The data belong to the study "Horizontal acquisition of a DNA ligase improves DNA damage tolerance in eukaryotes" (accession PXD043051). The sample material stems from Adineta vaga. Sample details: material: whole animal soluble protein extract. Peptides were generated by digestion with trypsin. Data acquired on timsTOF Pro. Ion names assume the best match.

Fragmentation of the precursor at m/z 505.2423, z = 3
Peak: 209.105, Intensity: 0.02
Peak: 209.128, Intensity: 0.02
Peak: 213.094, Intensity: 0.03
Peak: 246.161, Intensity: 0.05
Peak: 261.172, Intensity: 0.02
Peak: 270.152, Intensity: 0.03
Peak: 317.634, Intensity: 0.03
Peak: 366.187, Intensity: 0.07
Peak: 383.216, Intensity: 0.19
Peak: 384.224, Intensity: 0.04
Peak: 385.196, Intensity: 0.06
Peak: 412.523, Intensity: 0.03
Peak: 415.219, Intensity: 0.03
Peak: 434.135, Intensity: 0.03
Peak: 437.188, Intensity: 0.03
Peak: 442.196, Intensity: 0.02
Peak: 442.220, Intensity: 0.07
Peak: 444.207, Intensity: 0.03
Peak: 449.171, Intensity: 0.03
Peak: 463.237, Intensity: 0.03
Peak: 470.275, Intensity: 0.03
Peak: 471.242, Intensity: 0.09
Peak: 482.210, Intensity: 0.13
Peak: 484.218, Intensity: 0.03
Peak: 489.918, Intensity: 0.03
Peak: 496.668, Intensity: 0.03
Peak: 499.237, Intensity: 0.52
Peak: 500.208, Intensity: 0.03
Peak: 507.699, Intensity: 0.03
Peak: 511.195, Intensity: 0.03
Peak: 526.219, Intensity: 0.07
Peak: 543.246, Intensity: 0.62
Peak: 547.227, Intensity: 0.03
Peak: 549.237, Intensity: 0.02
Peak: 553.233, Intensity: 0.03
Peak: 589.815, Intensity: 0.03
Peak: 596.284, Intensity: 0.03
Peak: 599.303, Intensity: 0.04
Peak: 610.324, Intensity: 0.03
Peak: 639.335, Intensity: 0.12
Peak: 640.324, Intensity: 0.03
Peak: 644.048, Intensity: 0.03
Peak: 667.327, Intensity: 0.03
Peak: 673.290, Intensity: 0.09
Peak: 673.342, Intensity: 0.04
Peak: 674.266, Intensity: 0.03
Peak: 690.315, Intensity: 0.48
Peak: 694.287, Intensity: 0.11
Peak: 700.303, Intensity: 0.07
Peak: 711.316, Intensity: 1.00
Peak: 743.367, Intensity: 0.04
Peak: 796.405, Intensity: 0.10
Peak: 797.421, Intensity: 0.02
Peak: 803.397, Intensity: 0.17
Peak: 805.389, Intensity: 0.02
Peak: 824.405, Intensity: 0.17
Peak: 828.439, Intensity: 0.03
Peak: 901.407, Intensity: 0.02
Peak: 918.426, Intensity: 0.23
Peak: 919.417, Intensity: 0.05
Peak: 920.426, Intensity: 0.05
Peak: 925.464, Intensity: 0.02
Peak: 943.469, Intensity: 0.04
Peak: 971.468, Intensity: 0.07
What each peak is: {"246.161": "y2 +AR", "383.216": "y3 +H", "543.246": "y4 +C[Carbamidomethyl]", "690.315": "y5 +F", "803.397": "y6 +L", "918.426": "y7 +D", "385.196": "b3 +RNN", "442.220": "b4 +G", "499.237": "b5 +G", "596.284": "b6 +P", "711.316": "b7 +D", "824.405": "b8 +L", "971.468": "b9 +F", "366.187": "y3-NH3", "526.219": "y4-NH3", "673.290": "y5-NH3", "901.407": "y7-NH3", "482.210": "b5-NH3", "694.287": "b7-NH3", "471.242": "a5", "796.405": "a8", "209.105": "HA internal"}
Possible peptides:
1) RNNGGPDLFC[Carbamidomethyl]HAR (0.99)
PTMs: carbamidomethylation on C10
Calculated monoisotopic mass: 1512.7004 Da
Error: +3.1 ppm